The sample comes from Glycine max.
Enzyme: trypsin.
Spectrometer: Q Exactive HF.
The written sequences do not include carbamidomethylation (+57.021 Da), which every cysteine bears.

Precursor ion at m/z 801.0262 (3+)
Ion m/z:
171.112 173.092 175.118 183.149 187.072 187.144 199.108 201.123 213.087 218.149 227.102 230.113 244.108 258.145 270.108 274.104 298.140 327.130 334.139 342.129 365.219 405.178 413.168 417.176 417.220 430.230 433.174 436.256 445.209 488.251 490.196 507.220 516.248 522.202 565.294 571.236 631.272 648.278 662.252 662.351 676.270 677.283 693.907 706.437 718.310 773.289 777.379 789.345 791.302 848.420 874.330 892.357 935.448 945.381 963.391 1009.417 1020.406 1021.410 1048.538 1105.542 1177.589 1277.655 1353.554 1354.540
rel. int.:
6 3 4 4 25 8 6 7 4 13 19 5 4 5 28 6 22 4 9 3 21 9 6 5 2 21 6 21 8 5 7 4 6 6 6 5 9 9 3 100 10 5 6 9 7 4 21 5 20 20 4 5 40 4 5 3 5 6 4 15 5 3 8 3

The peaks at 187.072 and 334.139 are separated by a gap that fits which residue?
It works out to 147.067, which fits phenylalanine (F) (residue mass 147.068).

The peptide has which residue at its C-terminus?
Lysine (K).

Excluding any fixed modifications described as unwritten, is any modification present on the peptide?
No, none to report.

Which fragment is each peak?
- y2 +AK, 218.149
- y3 +F, 365.219
- y4 +A, 436.256
- y5 +E, 565.294
- y6 +P, 662.351
- y7 +D, 777.379
- y8 +A, 848.420
- y9 +S, 935.448
- y10 +L, 1048.538
- y11 +G, 1105.542
- y13 +TA, 1277.655
- b2 +GE, 187.072
- b3 +F, 334.139
- b9, 1009.417
- b13, 1353.554
- y2-17, 201.123
- y10-17(2+), 516.248
- GL internal, 171.112
- TA internal, 173.092
- PE-28 internal, 199.108
- DP internal, 213.087
- PE internal, 227.102
- TAG internal, 230.113
- GW internal, 244.108
- GLS internal, 258.145
- PGD internal, 270.108
- SAD internal, 274.104
- PEA internal, 298.140
- DPE internal, 342.129
- ADPE internal, 413.168
- FPGD internal, 417.176
- PGDY internal, 433.174
- PEAF internal, 445.209
- PGDYG internal, 490.196
- DYGW internal, 522.202
- PGDYGW internal, 676.270

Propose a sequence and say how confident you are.
#1 GEFPGDYGWDTAGLSADPEAFAK: secure, 99%

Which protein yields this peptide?
Chlorophyll a-b binding protein, chloroplastic (LOC100779387, C6TKW2), residues 72 to 94; the same sequence is also encoded elsewhere (other genes: 1).

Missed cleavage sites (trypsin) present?
No missed sites.

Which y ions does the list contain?
y2, y3, y4, y5, y6, y7, y8, y9, y10, y11 and y13.